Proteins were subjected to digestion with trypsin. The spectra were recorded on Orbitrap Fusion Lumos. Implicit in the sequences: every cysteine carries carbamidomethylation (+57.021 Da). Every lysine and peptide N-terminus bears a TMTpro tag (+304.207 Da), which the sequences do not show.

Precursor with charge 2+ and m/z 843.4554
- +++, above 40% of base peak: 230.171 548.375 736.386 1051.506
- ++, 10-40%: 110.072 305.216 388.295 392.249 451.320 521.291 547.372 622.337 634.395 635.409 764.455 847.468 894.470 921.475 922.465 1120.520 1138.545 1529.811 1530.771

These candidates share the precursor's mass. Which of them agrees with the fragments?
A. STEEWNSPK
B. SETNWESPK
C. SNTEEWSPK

B = SETNWESPK. b and y ions with a match: 7 for A, 11 for B and 7 for C.

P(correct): 0.99
Peak labels: 305.216: intact tag, 392.249: b1, 451.320: y1, 521.291: b2, 548.375: y2, 622.337: b3, 635.409: y3, 736.386: b4, 764.455: y4, 894.470: a5, 922.465: b5, 1051.506: b6, 1120.520: b7-18, 1138.545: b7